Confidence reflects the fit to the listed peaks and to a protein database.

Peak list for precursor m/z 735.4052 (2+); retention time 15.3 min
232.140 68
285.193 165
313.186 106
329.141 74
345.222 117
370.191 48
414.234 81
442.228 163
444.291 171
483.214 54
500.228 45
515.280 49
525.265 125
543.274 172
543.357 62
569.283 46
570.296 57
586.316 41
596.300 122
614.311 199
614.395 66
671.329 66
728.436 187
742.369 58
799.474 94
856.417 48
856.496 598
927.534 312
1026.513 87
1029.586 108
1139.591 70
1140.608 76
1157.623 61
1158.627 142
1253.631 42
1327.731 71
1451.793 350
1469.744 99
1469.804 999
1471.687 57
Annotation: y2 at 232.140, a4 at 285.193, b4 at 313.186, y3 at 345.222, a5 at 414.234, b5 at 442.228, y4 at 444.291, a6 at 515.280, b6-H2O at 525.265, b6 at 543.274, y5 at 543.357, a7 at 586.316, b7-H2O at 596.300, b7 at 614.311, y6 at 614.395, b8 at 671.329, y7 at 728.436, b9 at 742.369, y8 at 799.474, b10 at 856.417, y9 at 856.496, y10 at 927.534, b12 at 1026.513, y12 at 1157.623, y14 at 1327.731, precursor at 1469.804
Top candidate: AAGIETAGANAVVIGR (confident, 99%)
Modifications: none
Chemical formula: C62H108N20O21
Calculated monoisotopic mass: 1468.7998 Da
Mass error: -2.7 ppm
Cleavages seen: 12 of 15
Protein match: Bifunctional protein FolD (folD, B2UM17)
Taxon: Akkermansia muciniphila
Measured neutral mass: 1468.796 Da
Residues the ladder does not order: G3-I4, G15-R16

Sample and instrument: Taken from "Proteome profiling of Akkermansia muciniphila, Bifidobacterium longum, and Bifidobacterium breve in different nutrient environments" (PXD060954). The sample was obtained from Akkermansia muciniphila ATCC BAA-835. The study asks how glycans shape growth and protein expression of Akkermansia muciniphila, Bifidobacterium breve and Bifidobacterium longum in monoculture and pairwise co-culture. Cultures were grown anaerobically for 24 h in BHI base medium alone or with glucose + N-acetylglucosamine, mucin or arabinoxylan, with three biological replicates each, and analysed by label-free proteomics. Sample conditions: strain: ATCC BAA-835; treatment: monoculture; medium: BHI base medium; material: cell pellet; time: 24 h. The sample was digested using trypsin. Tandem mass spectra were obtained on timsTOF Pro.